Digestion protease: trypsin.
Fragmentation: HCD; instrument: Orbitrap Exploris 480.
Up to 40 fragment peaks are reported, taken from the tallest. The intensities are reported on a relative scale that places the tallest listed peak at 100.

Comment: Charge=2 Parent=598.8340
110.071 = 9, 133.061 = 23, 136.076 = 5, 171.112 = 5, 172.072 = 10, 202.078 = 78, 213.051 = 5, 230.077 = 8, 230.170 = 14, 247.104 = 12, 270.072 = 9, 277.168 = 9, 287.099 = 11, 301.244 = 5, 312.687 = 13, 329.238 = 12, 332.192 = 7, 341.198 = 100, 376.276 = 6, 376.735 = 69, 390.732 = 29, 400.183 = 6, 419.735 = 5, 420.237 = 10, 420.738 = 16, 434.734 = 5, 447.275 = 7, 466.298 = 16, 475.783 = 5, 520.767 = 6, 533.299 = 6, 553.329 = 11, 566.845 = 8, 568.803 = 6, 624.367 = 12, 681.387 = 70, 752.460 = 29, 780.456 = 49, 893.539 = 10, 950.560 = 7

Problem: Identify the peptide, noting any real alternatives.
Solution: (tmt)-VHSAGVLGNN [99%]

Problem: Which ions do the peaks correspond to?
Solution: {"133.061": "y1", "247.104": "y2", "329.238": "b1", "466.298": "b2", "553.329": "b3", "624.367": "b4", "681.387": "b5", "341.198": "b5++", "780.456": "b6", "390.732": "b6++", "893.539": "b7", "447.275": "b7++", "950.560": "b8", "475.783": "b8++", "230.077": "y2-NH3", "287.099": "y3-NH3", "400.183": "y4-NH3", "332.192": "b5-H2O++", "301.244": "a1", "752.460": "a6", "171.112": "int LG", "172.072": "int GN", "110.071": "Imm-H", "230.170": "cleaved tag"}

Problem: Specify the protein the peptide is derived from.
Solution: Translocation/assembly module TamB (EU348_15215, A0A411DQ54, Chryseobacterium indologenes), residues 1024 to 1033.

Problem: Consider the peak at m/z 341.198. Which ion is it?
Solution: What appears at m/z 341.198 is b5++, namely the first 5 residues (VHSAG), charge 2+.

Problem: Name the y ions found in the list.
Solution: y1 and y2.